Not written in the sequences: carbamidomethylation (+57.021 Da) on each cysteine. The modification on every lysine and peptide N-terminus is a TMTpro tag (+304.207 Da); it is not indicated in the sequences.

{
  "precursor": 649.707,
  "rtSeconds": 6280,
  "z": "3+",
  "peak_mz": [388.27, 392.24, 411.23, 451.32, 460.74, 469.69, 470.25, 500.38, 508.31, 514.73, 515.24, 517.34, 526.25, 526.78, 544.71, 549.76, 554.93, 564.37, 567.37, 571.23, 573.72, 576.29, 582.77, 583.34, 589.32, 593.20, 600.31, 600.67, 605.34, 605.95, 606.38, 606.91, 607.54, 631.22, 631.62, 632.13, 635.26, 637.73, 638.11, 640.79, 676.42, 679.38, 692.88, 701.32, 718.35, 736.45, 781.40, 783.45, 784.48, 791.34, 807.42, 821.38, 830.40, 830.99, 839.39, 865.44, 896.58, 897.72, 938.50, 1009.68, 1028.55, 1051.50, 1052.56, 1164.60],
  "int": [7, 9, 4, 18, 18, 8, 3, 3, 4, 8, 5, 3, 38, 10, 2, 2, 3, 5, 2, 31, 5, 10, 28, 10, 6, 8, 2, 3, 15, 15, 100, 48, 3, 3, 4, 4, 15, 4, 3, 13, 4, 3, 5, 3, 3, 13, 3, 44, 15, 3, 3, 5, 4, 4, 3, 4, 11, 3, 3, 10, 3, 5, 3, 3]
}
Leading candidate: M[Oxidation]NDGTVLLPWLVIR
Conf.: fairly high, 90%
Mods: oxidation on M1 | Formula: C83[13C]7H148N20[15N]2O23S | Theoretical neutral mass: 1946.0984 Da | Share of listed intensity explained: 32% | Bonds covered: 6 of 13 | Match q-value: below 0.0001 | Source protein: SPOR domain-containing protein (KY5_5189, A0A291QFB3) | Location: 1-14 | Species: Streptomyces formicae | Observed mass: 1946.099 Da
Identified fragments: 783.45 is y6, 526.25 is b7++, 582.77 is b8++, 784.48 is y6 isotope, 605.34 is y10++, 896.58 is y7, 1009.68 is y8, 392.24 is y6++, 469.69 is b6++, 1051.50 is b7, 938.50 is b6, 839.39 is b5, 1164.60 is b8, 1052.56 is b7 isotope, 897.72 is y7 isotope, 554.93 is y9++, 500.38 is y4

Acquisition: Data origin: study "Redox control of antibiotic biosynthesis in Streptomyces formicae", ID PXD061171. Material from Streptomyces formicae was analysed. Sample details: material: whole-cell biomass; medium: SFM agar; time: 5 days growth. Proteins were digested with trypsin. Mass spectrometer Orbitrap Eclipse, fragmentation CID. Expect fragment mass errors of up to 0.5 m/z.